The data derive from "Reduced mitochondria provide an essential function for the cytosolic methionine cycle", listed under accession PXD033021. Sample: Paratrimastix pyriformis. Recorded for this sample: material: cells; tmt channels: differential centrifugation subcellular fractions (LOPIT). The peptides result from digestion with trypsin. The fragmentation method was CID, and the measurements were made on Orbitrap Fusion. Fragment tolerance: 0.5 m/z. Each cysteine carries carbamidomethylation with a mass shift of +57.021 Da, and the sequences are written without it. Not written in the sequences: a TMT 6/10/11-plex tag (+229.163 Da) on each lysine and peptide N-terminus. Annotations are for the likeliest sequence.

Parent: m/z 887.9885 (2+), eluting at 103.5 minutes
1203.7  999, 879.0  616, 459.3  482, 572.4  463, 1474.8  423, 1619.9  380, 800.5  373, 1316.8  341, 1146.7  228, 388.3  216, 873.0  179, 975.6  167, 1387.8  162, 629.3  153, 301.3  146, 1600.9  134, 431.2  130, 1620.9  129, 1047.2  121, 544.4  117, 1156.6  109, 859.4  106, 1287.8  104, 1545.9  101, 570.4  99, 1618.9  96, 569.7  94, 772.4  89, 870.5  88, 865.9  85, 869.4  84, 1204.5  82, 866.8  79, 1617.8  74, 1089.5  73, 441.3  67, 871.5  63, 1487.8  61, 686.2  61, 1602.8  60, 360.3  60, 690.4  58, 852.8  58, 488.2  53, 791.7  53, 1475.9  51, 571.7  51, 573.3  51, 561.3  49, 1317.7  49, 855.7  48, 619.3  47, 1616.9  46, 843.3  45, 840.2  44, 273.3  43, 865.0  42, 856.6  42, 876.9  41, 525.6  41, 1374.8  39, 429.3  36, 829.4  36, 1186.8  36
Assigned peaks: {"y12": 1203.7, "parent-H2O++": 879.0, "b3": 459.3, "b4": 572.4, "y15": 1474.8, "b7": 800.5, "y13": 1316.8, "y11": 1146.7, "b2": 388.3, "y9": 975.6, "y14": 1387.8, "b5": 629.3, "b1": 301.3, "b15": 1600.9, "a3": 431.2, "a4": 544.4, "b11": 1156.6, "b12": 1287.8, "a7": 772.4, "b8-NH3": 870.5, "b8-H2O": 869.4, "y12 iso1": 1204.5, "y10": 1089.5, "b3-H2O": 441.3, "b14": 1487.8, "a2": 360.3, "y6": 690.4, "y7": 791.7, "y15 iso1": 1475.9, "b4 iso1": 573.3, "y13 iso1": 1317.7, "y5": 619.3, "a1": 273.3, "b13": 1374.8}
Match: ASAIGGNSPTAMSLLR
Conf.: very strong, 99%
Modified residues: only the fixed ones; Mass error: +0.8 ppm; Matched intensity: 73%; Bond coverage: 14 of 15; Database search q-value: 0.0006; Protein: Proteasome subunit alpha type (PAPYR_10613, A0ABQ8UAK2); Position in protein: 160-175; Taxon: Paratrimastix pyriformis